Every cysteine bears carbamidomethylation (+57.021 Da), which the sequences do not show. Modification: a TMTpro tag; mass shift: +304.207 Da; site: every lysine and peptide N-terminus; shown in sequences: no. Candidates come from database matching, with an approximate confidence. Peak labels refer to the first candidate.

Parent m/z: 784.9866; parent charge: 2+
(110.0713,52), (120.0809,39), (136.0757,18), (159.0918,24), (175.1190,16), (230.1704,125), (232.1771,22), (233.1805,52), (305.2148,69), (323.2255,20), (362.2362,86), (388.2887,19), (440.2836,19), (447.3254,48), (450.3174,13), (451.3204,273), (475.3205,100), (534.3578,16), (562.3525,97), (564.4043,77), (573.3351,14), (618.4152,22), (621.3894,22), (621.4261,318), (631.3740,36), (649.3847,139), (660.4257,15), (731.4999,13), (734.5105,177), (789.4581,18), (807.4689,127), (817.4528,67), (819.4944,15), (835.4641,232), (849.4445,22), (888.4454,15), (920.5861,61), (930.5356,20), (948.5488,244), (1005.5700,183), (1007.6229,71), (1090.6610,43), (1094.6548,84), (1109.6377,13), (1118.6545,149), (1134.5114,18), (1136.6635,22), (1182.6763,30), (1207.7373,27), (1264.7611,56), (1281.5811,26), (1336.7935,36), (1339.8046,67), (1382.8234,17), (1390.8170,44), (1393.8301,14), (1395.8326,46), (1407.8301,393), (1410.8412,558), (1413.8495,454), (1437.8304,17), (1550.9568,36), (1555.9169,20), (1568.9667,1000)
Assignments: 451.3204: y_1 +K; 564.4043: y_2 +L; 621.4261: y_3 +G; 734.5105: y_4 +L; 920.5861: y_5 +W; 1007.6229: y_6 +S; 1094.6548: y_7 +S; 1207.7373: y_8 +L; 362.2362: b_1 +G; 475.3205: b_2 +L; 562.3525: b_3 +S; 649.3847: b_4 +S; 835.4641: b_5 +W; 948.5488: b_6 +L; 1005.5700: b_7 +G; 1118.6545: b_8 +L; 631.3740: b_4-H2O; 817.4528: b_5-H2O; 930.5356: b_6-H2O; 447.3254: a_2; 534.3578: a_3; 621.3894: a_4; 807.4689: a_5; 1090.6610: a_8; 1568.9667: precursor; 159.0918: imm. W; 305.2148: cleaved tag
Peptide: GLSSWLGLK (99%)
Share of listed intensity explained: 61% | Bonds covered: 8 of 8 | From protein: Synapse-associated protein 1 (Syap1, A6K2N4) | Species: Rattus norvegicus | Stretches of unproven order: none

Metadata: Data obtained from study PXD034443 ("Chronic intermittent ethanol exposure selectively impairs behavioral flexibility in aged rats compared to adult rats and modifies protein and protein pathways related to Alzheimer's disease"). This sample is of Rattus norvegicus origin. Sample conditions: material: hippocampus; time: young adult (8 weeks old at start); tmt mix: ethanol gavage and water gavage rats; fraction: 3. Protease: trypsin. Tandem mass spectra were obtained on Q Exactive HF.